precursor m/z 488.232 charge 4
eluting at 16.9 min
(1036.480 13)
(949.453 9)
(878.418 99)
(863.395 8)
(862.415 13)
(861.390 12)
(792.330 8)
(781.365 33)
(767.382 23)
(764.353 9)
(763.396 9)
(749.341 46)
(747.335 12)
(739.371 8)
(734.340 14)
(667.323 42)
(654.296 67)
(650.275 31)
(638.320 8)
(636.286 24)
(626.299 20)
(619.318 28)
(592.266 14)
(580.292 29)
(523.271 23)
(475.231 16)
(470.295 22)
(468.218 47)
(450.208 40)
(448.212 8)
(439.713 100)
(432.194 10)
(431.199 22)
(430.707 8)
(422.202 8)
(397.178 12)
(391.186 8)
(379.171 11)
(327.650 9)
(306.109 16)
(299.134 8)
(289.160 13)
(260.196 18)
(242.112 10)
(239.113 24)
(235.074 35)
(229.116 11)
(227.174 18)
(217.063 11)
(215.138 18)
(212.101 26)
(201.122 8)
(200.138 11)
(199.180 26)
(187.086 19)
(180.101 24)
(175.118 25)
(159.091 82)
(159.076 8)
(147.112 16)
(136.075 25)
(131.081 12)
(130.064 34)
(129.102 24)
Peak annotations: 175.118 = y1 | 289.160 = y2 | 523.271 = y4 | 580.292 = y5 | 667.323 = y6 | 781.365 = y7 | 391.186 = y7(2+) | 878.418 = y8 | 439.713 = y8(2+) | 949.453 = y9 | 475.231 = y9(2+) | 1036.480 = y10 | 592.266 = y11(2+) | 239.113 = b2 | 397.178 = b4 | 468.218 = b5 | 654.296 = b6 | 327.650 = b6(2+) | 767.382 = b7 | 861.390 = y8-NH3 | 430.707 = y8-H2O(2+) | 431.199 = y8-NH3(2+) | 379.171 = b4-H2O | 450.208 = b5-H2O | 636.286 = b6-H2O | 626.299 = a6 | 131.081 = int. AS-CO | 159.076 = int. AS | 212.101 = int. PN | 217.063 = int. M(+15.99)S-H2O | 235.074 = int. M(+15.99)S | 242.112 = int. SGP | 299.134 = int. PNS | 306.109 = int. M(+15.99)SA | 159.091 = imm W
Interpretation: HTASAWLM(+15.99)SAPNSGPHNR (confident, 99%)
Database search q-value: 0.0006
Source protein: N-acetylmuramoyl-L-alanine amidase (PGLYRP2, Q96PD5)
Residues: 48-65
Protein's organism: Homo sapiens
Precursor neutral mass: 1948.899 Da
Order taken from the database: H1-T2, A3-S4, P15-H16

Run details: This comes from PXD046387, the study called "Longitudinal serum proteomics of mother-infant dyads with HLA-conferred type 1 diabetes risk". The sample originates from Homo sapiens. Sample details: material: cord blood serum; clinical group: HLA-conferred type 1 diabetes risk; time: birth. The protein sample was treated with trypsin for digestion. For these measurements the instrument was Q Exactive HF and fragmentation was done by HCD.